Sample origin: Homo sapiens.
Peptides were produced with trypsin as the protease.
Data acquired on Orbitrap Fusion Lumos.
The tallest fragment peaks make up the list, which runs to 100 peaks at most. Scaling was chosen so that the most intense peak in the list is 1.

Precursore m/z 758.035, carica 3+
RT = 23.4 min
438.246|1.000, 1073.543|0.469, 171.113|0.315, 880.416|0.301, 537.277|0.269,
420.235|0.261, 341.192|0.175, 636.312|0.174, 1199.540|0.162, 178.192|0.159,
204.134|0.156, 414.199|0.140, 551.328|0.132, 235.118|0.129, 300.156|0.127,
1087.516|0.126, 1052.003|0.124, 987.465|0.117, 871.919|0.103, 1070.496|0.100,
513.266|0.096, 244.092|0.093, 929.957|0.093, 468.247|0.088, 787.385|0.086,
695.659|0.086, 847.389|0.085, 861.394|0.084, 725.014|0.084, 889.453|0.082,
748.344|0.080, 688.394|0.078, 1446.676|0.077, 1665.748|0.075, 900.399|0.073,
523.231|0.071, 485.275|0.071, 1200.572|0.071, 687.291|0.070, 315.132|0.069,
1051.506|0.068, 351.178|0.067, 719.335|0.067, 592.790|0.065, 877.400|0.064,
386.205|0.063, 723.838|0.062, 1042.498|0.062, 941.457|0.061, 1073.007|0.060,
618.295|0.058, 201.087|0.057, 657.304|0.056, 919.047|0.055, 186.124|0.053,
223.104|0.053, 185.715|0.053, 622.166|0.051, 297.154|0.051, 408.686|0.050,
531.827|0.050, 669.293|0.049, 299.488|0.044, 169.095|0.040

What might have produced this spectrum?
1. VAENVADKNEEPSSNHIPHGK | 0.99

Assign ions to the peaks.
y(4) 438.246, y(10) 1073.543, b(2) 171.113, y(16)++ 880.416, y(10)++ 537.277, y(4)-H2O 420.235, y(3) 341.192, internal PSSNHI 636.312, b(11) 1199.540, y(2) 204.134, b(4) 414.199, y(5) 551.328, internal PH 235.118, b(3) 300.156, y(19)++ iso1 1052.003, y(16)-NH3++ 871.919, b(10) 1070.496, b(5) 513.266, internal EN 244.092, y(17)++ 929.957, y(14)++ 787.385, b(16)++ 861.394, y(20)+++ 725.014, y(8) 889.453, y(6) 688.394, a(5) 485.275, internal AEN 315.132, y(19)++ 1051.506, y(11)-H2O++ 592.790, a(4) 386.205, y(19)-H2O++ 1042.498, b(9) 941.457, internal AE 201.087, y(12)-H2O++ 657.304, y(2)-H2O 186.124